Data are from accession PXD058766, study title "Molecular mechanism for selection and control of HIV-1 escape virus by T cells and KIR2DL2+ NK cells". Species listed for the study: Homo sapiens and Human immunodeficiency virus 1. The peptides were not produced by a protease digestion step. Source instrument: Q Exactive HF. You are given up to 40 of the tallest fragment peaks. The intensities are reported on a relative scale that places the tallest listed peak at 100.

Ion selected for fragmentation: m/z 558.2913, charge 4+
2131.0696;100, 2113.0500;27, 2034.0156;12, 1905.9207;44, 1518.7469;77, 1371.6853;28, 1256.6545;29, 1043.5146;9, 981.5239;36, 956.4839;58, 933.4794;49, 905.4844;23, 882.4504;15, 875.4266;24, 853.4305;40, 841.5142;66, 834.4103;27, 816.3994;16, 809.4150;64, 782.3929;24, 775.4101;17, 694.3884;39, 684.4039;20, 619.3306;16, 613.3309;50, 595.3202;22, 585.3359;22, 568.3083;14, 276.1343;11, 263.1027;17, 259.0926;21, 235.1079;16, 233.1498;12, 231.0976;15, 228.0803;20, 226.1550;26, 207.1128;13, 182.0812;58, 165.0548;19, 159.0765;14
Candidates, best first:
1. VPKSNSVFDFQKAYKLTEE	confident, 99%
Formula: C102H156N24O32; Theoretical neutral mass: 2229.1317 Da; Precursor mass error: +1.9 ppm; Share of listed intensity explained: 67%; Cleavages seen: 11 of 18; From protein: Deoxyribonuclease gamma (DNASE1L3, Q13609); Location: 248-266; Species: Homo sapiens; Residues the ladder does not order: S4-S6, F10-Q11, K15-E19
Fragment matches: 207.11 (int AY-CO), 226.16 (int PK), 231.10 (int TE), 235.11 (int AY), 259.09 (y2-H2O), 263.10 (int FD), 276.13 (int FQ), 585.34 (a6), 595.32 (b6-H2O), 613.33 (b6), 619.33 (y5), 694.39 (b7-H2O), 782.39 (y6), 809.42 (y13^2+), 853.43 (y7), 956.48 (b9-H2O), 981.52 (y8), 1256.65 (y10), 1371.69 (y11), 1518.75 (y12), 1905.92 (y16), 2034.02 (y17), 2113.05 (y18-H2O), 2131.07 (y18)